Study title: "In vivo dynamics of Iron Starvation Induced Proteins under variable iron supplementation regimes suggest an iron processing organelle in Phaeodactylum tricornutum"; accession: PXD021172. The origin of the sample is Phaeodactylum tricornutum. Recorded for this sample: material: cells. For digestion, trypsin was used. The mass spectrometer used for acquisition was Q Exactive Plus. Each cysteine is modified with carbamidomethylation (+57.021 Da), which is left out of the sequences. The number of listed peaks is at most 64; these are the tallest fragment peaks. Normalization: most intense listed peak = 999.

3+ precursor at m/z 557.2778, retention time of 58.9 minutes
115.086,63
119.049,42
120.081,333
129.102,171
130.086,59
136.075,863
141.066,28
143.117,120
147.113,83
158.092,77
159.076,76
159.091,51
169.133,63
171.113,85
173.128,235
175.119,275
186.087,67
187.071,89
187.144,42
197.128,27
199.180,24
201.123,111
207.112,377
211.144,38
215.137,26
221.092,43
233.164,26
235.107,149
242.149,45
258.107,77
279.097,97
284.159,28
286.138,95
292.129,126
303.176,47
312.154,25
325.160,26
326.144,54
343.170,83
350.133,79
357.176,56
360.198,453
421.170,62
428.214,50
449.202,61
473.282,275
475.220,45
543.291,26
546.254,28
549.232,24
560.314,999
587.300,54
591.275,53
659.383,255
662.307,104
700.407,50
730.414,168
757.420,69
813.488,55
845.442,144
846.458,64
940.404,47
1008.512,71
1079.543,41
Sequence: AYGLDAAYDAVSLGQR
Posterior probability: 0.99
Formula: C73H112N20O25; Protein: Thioredoxin domain-containing protein (PHATRDRAFT_38534, B7G651); Position in protein: 149-164; Taxon: Phaeodactylum tricornutum; Neutral mass: 1668.812 Da; Order taken from the database: A1-Y2, L4-A6
Fragment annotation:
  136.075 imm. Y
  143.117 GL-28 internal
  158.092 y1-17
  159.076 DA-28 internal
  171.113 GL internal
  173.128 SL-28 internal
  175.119 y1
  186.087 GQ internal
  187.071 DA internal
  201.123 SL internal
  207.112 a2
  221.092 YG internal
  235.107 b2
  258.107 DAA internal
  279.097 YD internal
  286.138 GLD internal
  292.129 b3
  303.176 y2
  343.170 y3-17
  350.133 AYD internal
  357.176 GLDA internal
  360.198 y3
  421.170 DAAY internal
  449.202 YGLD internal
  473.282 y4
  543.291 y5-17
  560.314 y5
  591.275 b6
  659.383 y6
  662.307 b7
  730.414 y7
  845.442 y8
  940.404 b9
  1008.512 y9
  1079.543 y10